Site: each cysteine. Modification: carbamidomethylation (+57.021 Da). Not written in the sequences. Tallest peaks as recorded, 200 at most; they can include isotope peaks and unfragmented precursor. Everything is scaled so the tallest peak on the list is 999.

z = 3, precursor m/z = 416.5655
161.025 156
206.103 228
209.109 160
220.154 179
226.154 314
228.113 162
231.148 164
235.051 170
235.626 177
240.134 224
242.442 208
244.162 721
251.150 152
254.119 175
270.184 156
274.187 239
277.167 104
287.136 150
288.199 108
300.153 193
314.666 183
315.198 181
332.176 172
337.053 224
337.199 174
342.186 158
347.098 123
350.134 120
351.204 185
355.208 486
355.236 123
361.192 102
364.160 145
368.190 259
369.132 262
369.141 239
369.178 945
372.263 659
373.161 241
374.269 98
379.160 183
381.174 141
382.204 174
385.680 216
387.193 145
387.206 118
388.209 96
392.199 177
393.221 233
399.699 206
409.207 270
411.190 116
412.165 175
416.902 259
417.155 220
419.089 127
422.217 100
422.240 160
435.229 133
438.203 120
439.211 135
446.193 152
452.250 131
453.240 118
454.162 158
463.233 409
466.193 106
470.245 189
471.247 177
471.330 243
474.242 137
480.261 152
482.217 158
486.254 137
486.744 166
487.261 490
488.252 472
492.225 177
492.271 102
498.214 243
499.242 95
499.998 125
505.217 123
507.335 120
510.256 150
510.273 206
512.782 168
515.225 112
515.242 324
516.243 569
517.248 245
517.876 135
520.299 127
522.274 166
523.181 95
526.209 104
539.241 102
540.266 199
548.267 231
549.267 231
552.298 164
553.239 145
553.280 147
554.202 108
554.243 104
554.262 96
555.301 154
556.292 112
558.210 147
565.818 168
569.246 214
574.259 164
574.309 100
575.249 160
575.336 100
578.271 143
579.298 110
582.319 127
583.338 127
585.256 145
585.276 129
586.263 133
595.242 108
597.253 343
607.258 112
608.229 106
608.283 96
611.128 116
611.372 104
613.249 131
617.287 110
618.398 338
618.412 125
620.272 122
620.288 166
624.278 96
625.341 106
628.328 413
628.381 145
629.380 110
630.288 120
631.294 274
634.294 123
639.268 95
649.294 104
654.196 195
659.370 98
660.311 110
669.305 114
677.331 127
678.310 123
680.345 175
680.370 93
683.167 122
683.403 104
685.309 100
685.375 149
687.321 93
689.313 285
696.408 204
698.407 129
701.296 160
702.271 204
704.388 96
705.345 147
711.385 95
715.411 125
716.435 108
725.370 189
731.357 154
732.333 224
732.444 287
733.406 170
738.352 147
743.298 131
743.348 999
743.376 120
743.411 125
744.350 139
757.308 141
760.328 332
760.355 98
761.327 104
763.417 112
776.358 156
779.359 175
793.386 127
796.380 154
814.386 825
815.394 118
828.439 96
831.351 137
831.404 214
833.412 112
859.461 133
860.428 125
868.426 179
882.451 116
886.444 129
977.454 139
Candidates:
#1 [-17.0265]-QKEFNFVKPK [very strong]
Molecular formula: C60H90N14O15
Calculated monoisotopic mass: 1246.6710 Da
Explained intensity: 16%
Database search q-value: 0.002
Measured neutral mass: 1246.675 Da
Order taken from the database: Q1-K2, P9-K10
Fragment annotation: 226.154 y(2)-18, 240.134 b(2), 244.162 y(2), 355.236 y(3)-17, 369.178 b(3), 372.263 y(3), 471.330 y(4), 488.252 a(4), 516.243 b(4), 517.248 b(4) iso1, 618.398 y(5), 630.288 b(5), 715.411 y(6)-17, 732.444 y(6), 760.328 b(6)-17, 761.327 b(6)-17 iso1

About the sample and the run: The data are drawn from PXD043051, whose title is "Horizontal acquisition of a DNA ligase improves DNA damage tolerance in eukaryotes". The sample analysed here came from Adineta vaga. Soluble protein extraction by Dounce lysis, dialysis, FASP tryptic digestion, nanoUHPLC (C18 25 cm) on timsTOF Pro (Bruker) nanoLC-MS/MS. The digest was prepared with trypsin. Data acquired on timsTOF Pro.